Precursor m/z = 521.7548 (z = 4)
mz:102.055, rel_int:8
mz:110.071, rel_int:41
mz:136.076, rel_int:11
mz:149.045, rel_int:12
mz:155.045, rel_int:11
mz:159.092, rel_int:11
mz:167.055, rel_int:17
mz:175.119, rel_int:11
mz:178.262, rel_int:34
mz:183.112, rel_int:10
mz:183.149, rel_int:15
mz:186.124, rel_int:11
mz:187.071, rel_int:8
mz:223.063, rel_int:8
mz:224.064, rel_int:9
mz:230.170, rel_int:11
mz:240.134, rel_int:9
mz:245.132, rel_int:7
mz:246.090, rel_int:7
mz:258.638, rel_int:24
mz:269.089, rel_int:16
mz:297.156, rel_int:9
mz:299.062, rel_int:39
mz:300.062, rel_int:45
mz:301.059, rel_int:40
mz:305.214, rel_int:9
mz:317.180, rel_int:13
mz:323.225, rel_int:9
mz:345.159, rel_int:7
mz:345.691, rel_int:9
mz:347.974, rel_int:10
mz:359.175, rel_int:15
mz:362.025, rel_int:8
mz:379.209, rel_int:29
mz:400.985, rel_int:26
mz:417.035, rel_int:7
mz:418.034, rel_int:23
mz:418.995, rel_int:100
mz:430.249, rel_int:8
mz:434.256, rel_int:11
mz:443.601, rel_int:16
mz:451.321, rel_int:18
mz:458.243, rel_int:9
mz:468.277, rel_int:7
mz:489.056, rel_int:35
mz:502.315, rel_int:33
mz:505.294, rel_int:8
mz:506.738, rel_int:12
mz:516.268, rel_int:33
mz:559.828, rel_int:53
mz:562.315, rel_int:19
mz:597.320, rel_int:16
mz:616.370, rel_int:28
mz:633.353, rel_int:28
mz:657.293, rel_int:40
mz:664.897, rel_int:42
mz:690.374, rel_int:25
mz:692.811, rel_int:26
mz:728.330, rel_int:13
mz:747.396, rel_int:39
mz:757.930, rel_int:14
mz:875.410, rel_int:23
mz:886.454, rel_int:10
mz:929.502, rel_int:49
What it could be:
#1 [+304.2071]-YEYDHWDAAIHGFR, 99%
Molecular formula: C91[13C]7H131N23[15N]2O26 | Monoisotopic mass: 2082.9873 Da | Precursor error: +1.4 ppm | Matched intensity: 25% | Bond coverage: 11 of 13 | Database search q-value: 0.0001 | Neutral mass: 2082.990 Da
Explained peaks:
110.071 → imm H
657.293 → b7^2
516.268 → y4
379.209 → y3
692.811 → b8^2
258.638 → y4^2
875.410 → b4
597.320 → b2
728.330 → b9^2
506.738 → b5^2
159.092 → imm W
136.076 → imm Y
175.119 → y1
886.454 → y8
305.214 → intact tag
102.055 → imm E
468.277 → b1

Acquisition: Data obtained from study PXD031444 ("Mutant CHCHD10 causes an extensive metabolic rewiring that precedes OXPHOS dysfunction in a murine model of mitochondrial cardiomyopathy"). The sample under study is from Mus musculus. Recorded for this sample: material: heart. Protease for the digest: trypsin. Instrument: Orbitrap Fusion Lumos, HCD.